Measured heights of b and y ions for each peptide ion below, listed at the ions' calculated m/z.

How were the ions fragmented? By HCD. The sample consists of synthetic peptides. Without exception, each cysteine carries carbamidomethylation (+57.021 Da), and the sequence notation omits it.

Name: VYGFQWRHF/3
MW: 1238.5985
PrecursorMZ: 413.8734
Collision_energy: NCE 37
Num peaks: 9
166.086 100 y_1
303.145 19 y_2
387.196 5 y_5++
459.246 12 y_3
489.241 4 y_7++
645.326 31 y_4
773.384 30 y_5
920.453 6 y_6
977.474 15 y_7

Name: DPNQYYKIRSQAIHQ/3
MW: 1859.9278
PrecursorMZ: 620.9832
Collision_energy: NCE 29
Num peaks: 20
147.076 100 y_1
213.087 17 b_2
284.135 59 y_2
327.130 10 b_3
397.219 5 y_3
420.228 7 y_7++
455.188 20 b_4
468.257 5 y_4
476.770 20 y_8++
540.817 20 y_9++
596.315 2 y_5
618.252 7 b_5
622.349 34 y_10++
683.347 10 y_6
703.881 73 y_11++
732.865 20 b_12++
767.910 51 y_12++
789.407 27 b_13++
824.931 49 y_13++
857.937 29 b_14++

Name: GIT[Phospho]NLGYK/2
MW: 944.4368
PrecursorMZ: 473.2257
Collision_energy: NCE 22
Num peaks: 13
147.113 17 y_1
171.113 37 b_2
310.176 10 y_2
352.127 12 b_3
367.198 31 y_3
444.715 10 y_7++
466.170 2 b_4
480.282 12 y_4
579.254 5 b_5
594.325 23 y_5
636.275 2 b_6
775.339 100 y_6
799.339 3 b_7

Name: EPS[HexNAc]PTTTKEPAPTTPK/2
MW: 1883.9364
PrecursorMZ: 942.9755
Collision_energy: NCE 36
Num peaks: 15
147.113 10 y_1
227.103 8 b_2
244.166 100 y_2
345.213 19 y_3
543.314 46 y_5
614.351 2 y_6
636.346 2 y_12++
684.872 40 y_13++
711.404 69 y_7
840.446 27 y_8
968.541 21 y_9
1069.589 30 y_10
1170.636 16 y_11
1271.684 8 y_12
1368.737 17 y_13

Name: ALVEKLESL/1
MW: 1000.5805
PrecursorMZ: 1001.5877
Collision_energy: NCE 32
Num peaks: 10
185.128 36 b_2
284.197 44 b_3
413.239 46 b_4
541.334 31 b_5
589.356 32 y_5
654.419 100 b_6
718.398 14 y_6
783.461 50 b_7
817.467 8 y_7
870.493 18 b_8

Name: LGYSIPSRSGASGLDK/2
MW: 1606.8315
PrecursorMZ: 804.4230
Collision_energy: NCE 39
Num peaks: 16
147.113 44 y_1
171.113 17 b_2
262.140 46 y_2
334.176 19 b_3
421.208 19 b_4
432.245 6 y_4
519.277 8 y_5
537.781 8 y_11++
734.368 6 y_8
977.501 11 y_10
1074.554 100 y_11
1089.569 8 b_11
1187.638 12 y_12
1233.622 11 b_13
1274.670 11 y_13
1461.733 11 b_15